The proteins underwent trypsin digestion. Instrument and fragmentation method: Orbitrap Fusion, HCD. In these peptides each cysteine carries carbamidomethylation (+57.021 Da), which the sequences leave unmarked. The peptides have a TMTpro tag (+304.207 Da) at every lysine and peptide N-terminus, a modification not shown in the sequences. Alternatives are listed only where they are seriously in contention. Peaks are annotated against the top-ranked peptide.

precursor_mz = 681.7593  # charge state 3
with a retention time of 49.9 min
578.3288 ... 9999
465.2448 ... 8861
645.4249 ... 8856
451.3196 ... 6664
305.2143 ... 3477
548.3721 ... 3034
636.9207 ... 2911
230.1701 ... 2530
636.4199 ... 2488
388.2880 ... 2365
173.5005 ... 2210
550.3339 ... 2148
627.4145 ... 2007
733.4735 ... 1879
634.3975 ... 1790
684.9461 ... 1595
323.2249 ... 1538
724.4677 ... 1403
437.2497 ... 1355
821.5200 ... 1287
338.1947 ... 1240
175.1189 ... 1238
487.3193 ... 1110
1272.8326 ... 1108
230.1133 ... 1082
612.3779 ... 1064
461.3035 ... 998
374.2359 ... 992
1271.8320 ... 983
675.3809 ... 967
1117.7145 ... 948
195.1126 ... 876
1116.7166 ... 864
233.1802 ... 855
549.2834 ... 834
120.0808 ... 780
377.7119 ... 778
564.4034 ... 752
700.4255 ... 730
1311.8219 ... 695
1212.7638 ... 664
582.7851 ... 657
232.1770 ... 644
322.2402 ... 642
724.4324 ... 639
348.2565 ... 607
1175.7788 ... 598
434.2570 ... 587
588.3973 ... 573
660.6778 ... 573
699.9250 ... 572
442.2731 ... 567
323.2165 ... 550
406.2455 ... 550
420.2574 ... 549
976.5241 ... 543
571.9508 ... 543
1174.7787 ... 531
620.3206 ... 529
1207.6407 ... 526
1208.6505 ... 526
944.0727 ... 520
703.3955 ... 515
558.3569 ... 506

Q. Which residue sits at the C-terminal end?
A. Lysine, K.

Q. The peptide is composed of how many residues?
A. 10 residues long.

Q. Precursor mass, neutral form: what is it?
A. Result 2042.256 Da; calc: (m/z − 1.00728) × 3.

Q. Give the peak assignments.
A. 451.3196 y1+ +K | 548.3721 y2+ +P | 645.4249 y3+ +P | 323.2165 y3++ | 1174.7787 y5+ +PK | 1271.8320 y6+ +P | 636.4199 y6++ | 684.9461 y7++ +P | 733.4735 y8++ +P | 465.2448 b1+ +C | 578.3288 b2+ +L | 675.3809 b3+ +P | 699.9250 b7++ | 627.4145 y3-H2O+ | 437.2497 a1+ | 550.3339 a2+ | 195.1126 internal-PP | 724.4677 internal-PPPK | 821.5200 internal-PPPPK | 305.2143 cleaved tag | 636.9207 y6++ 13C | 700.4255 b7++ 13C | 1175.7788 y5+ 13C | 1272.8326 y6+ 13C

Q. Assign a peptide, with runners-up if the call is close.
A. CLPPPPKPPK
Reliability: 0.99
Could also be: none found

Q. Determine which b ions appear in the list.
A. b1, b2, b3 and b7.